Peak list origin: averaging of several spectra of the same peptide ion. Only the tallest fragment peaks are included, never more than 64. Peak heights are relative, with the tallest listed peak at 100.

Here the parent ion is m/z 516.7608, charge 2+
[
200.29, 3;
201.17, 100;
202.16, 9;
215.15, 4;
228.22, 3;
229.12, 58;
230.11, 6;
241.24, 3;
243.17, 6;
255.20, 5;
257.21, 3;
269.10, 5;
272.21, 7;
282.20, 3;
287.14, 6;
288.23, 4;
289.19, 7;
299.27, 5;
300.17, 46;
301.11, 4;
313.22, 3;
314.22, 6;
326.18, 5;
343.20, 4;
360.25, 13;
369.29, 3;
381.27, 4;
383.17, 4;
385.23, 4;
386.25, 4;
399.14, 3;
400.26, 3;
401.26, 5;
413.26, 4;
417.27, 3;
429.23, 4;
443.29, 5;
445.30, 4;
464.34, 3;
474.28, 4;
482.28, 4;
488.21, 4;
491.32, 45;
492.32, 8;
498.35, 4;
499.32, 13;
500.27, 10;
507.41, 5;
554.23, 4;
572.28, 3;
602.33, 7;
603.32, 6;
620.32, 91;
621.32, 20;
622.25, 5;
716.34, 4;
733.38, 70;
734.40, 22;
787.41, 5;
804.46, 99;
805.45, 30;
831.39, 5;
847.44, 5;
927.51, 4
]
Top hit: DLALEMANR
Confidence in the match: 99%
Close rivals: n/a
Modified residues: none | Calculated mass: 1031.5070 Da | Source protein: Cysteine synthase B (cysM, P16703) | Protein positions: 124-132 | Taxon: Escherichia coli | Order taken from the database: D1-L2, N8-R9
Peak annotations: 201.17 [a2], 804.46 [y7], 620.32 [y5], 733.38 [y6], 229.12 [b2], 300.17 [b3], 491.32 [y4], 805.45 [y7 iso1], 734.40 [y6 iso1], 621.32 [y5 iso1], 360.25 [y3], 492.32 [y4 iso1], 602.33 [y5-H2O], 289.19 [y2], 787.41 [y7-NH3], 343.20 [y3-NH3], 385.23 [a4], 413.26 [b4], 474.28 [y4-NH3], 282.20 [b3-H2O]

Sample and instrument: Sample from Escherichia coli. MS2 fragmentation method: HCD. MS2 resolution: low (0.5 m/z tolerance).